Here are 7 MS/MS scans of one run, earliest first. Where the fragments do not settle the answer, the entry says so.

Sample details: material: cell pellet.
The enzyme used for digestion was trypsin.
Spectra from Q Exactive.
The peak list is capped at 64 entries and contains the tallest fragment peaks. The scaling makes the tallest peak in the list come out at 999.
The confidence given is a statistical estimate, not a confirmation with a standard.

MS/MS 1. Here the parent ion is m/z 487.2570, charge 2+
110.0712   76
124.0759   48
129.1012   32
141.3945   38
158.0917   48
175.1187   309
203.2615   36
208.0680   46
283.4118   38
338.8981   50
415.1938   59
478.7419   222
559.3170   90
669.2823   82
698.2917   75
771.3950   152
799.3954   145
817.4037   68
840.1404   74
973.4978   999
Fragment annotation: {"y1 +R": 175.1187, "y5": 559.3170, "y7 +EE": 817.4037, "b3 +REE": 415.1938, "b7": 799.3954, "y1-NH3": 158.0917, "b6-NH3": 669.2823, "a7": 771.3950, "precursor-NH3++": 478.7419, "precursor": 973.4978}
Likeliest peptide: REEEAAIR (fairly high)
Modified residues: none
Mass error: +0.6 ppm

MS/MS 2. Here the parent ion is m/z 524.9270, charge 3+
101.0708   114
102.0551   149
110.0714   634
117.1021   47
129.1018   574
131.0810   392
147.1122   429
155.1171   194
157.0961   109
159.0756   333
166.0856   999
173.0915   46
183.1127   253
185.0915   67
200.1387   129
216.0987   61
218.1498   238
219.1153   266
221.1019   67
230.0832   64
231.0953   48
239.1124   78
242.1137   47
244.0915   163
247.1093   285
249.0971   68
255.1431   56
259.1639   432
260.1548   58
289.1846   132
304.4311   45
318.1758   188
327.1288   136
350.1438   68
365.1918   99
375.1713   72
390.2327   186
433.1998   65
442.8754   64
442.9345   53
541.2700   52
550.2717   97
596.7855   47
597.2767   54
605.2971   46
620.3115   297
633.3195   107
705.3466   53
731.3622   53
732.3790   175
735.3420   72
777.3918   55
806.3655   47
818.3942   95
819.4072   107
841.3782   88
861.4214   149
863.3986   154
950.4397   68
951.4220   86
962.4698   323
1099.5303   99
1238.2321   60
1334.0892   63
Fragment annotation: {"y1 +K": 147.1122, "y2 +A": 218.1498, "y3 +A": 289.1846, "y4 +T": 390.2327, "y6 +NE": 633.3195, "y7 +V": 732.3790, "y8 +E": 861.4214, "y9 +T": 962.4698, "y10 +H": 1099.5303, "y10++": 550.2717, "b2 +VM[Oxidation]": 247.1093, "b7": 841.3782, "y1-H2O": 129.1018, "y2-H2O": 200.1387, "y10-H2O++": 541.2700, "y11-H2O++": 605.2971, "b2-CH4SO": 183.1127, "a2": 219.1153, "int(VQH)": 365.1918, "immonium Q": 101.0708, "immonium E": 102.0551, "immonium H": 110.0714}
Likeliest peptide: VM[Oxidation]VQHTEVNETAAK (high)
Modified residues: oxidation on M2
Mass error: -1.4 ppm

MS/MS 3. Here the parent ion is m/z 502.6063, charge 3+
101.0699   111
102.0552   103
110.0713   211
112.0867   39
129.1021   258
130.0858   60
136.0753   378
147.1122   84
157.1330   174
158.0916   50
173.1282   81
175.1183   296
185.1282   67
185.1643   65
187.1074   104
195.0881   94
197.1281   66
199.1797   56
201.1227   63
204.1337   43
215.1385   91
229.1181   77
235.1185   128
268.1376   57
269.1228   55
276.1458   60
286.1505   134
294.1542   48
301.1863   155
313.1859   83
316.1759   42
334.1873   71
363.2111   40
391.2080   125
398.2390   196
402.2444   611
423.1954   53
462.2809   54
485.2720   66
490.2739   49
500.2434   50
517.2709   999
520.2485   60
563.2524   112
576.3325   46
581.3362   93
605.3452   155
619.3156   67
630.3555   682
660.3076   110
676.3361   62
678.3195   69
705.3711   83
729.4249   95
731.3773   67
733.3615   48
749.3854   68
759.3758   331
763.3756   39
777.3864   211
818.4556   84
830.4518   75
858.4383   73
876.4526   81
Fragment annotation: {"y1 +R": 175.1183, "y3 +VQ": 402.2444, "y4 +D": 517.2709, "y5 +I": 630.3555, "y6 +V": 729.4249, "b2 +VP": 197.1281, "b3 +H": 334.1873, "b4 +G": 391.2080, "b5 +V": 490.2739, "b6 +E": 619.3156, "b7 +G": 676.3361, "b8 +T": 777.3864, "b9 +V": 876.4526, "y1-NH3": 158.0916, "y2-NH3": 286.1505, "y4-NH3": 500.2434, "b3-H2O": 316.1759, "b8-H2O": 759.3758, "b9-H2O": 858.4383, "a4": 363.2111, "a5": 462.2809, "int(TV-CO)": 173.1282, "int(HG)": 195.0881, "int(TV)": 201.1227, "int(VE)": 229.1181, "int(PH)": 235.1185, "int(HGV)": 294.1542, "int(HGVE)": 423.1954, "int(PHGVE)": 520.2485, "immonium Q": 101.0699, "immonium E": 102.0552, "immonium H": 110.0713, "immonium R-NH3": 112.0867}
Likeliest peptide: VPHGVEGTVIDVQR (high)
Modified residues: none
Mass error: -1.8 ppm

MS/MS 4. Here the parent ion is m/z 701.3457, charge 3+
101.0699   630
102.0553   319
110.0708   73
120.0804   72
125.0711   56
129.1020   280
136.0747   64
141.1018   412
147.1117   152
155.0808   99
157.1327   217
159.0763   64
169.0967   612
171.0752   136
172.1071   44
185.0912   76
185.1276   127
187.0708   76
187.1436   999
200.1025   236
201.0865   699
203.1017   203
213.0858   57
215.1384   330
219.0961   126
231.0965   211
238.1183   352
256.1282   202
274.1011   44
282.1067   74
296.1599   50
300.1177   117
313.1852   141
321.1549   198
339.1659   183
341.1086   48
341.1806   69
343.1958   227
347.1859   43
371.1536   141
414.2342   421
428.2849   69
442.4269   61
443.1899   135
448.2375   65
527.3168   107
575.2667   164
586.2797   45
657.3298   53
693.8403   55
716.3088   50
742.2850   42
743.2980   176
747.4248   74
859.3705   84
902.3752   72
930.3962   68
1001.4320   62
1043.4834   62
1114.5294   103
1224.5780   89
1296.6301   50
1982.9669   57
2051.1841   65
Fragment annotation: {"y2 +EA": 219.0961, "y6": 575.2667, "b2 +TL": 215.1384, "b3 +Q": 343.1958, "b4 +A": 414.2342, "b5 +I": 527.3168, "y2-H2O": 201.0865, "y21-H2O": 1982.9669, "a2": 187.1436, "int(PAS-H2O)": 238.1183, "int(PAS)": 256.1282, "int(ASD)": 274.1011, "int(LQA)": 313.1852, "immonium Q": 101.0699, "immonium E": 102.0553}
Likeliest peptide: TLQAIVDKEGGASDAAPASTEA (fairly high)
Modified residues: none
Mass error: -1.1 ppm

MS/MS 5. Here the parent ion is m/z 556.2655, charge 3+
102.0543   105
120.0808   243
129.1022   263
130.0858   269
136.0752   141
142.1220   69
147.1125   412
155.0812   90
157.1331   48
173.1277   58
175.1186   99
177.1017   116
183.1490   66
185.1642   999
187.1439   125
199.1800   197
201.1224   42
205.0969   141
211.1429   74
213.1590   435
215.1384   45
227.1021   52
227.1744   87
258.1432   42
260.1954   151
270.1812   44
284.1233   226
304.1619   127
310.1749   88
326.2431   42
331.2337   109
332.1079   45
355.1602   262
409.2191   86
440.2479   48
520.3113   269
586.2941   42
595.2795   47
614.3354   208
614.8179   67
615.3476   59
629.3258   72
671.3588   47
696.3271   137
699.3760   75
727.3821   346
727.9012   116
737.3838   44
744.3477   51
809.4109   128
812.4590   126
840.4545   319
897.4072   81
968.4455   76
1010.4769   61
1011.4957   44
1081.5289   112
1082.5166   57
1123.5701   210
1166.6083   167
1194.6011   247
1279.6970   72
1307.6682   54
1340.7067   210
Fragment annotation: {"y1 +K": 147.1125, "y6": 737.3838, "b2 +VT": 201.1224, "y1-H2O": 129.1022, "y1-NH3": 130.0858, "y2-H2O": 258.1432, "a2": 173.1277, "immonium E": 102.0543, "immonium F": 120.0808}
Likeliest peptide: VTSEDPEATFNSLEK (low)
Probable second peptide in the scan: GFVITADAYR, 2+, precursor 556.79. Ions: y1 175.1186, b2 205.0969, y3 409.2191, y5 595.2795, y6 696.3271, y7 809.4109

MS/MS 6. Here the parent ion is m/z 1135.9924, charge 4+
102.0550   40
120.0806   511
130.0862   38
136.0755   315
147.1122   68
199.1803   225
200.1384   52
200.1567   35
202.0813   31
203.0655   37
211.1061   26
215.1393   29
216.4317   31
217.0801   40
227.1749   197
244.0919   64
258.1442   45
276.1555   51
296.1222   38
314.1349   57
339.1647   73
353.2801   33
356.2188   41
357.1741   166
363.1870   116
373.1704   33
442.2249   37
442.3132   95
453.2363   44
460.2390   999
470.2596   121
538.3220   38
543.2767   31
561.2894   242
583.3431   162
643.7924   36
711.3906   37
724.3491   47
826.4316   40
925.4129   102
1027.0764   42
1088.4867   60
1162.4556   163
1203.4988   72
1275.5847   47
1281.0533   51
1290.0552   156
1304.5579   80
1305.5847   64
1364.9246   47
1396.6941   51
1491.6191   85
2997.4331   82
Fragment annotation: {"y1 +K": 147.1122, "y2 +E": 276.1555, "y3 +S": 363.1870, "y4 +P": 460.2390, "y5 +T": 561.2894, "y6 +Y": 724.3491, "y9 +YSN": 1088.4867, "y11 +TD": 1304.5579, "y21++": 1290.0552, "b2 +II": 227.1749, "b3 +E": 356.2188, "b4 +N": 470.2596, "b5 +L": 583.3431, "b7 +QD": 826.4316, "y1-NH3": 130.0862, "y2-H2O": 258.1442, "y4-H2O": 442.2249, "y5-H2O": 543.2767, "y21-H2O++": 1281.0533, "b4-NH3": 453.2363, "a2": 199.1803, "int(SN)": 202.0813, "int(SD)": 203.0655, "int(IT)": 215.1393, "int(TD)": 217.0801, "int(EN)": 244.0919, "int(PSE-H2O)": 296.1222, "int(PSE)": 314.1349, "int(IEN-H2O)": 339.1647, "int(IEN)": 357.1741, "immonium E": 102.0550, "immonium F": 120.0806, "immonium Y": 136.0755}
Likeliest peptide: IIENLQDGDEGFSDSNIDPYQDREDEEITDYSNYTPSEK (fairly high)
Modified residues: none
Mass error: -1.5 ppm

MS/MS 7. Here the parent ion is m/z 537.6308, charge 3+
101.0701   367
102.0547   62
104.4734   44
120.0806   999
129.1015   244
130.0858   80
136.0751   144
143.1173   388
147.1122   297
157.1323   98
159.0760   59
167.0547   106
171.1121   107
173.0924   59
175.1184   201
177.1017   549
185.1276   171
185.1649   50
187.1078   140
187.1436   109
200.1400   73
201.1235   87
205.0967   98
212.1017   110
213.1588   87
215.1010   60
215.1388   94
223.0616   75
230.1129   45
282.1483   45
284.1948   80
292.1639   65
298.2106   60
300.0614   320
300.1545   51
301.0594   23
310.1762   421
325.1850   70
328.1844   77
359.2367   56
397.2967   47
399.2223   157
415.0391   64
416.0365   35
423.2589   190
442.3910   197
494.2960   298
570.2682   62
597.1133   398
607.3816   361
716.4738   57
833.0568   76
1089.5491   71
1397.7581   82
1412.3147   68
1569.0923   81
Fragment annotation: {"y1 +K": 147.1122, "y2 +Y": 310.1762, "y3 +I": 423.2589, "y4 +A": 494.2960, "y5 +L": 607.3816, "b2 +GF": 205.0967, "y1-H2O": 129.1015, "y1-NH3": 130.0858, "y2-H2O": 292.1639, "a2": 177.1017, "int(LA-CO)": 157.1323, "int(TA)": 173.0924, "int(LA)": 185.1276, "int(VL-CO)": 185.1649, "int(DV-CO)": 187.1078, "int(TL-CO)": 187.1436, "int(QT-H2O)": 212.1017, "int(VL)": 213.1588, "int(DV)": 215.1010, "int(TL)": 215.1388, "int(QT)": 230.1129, "int(VLA)": 284.1948, "int(LAI)": 298.2106, "int(DVL)": 328.1844, "int(ADVL)": 399.2223, "immonium Q": 101.0701, "immonium F": 120.0806, "immonium Y": 136.0751}
Likeliest peptide: GFQTLTAADVLAIYK (fairly high)
Modified residues: none
Mass error: -0.6 ppm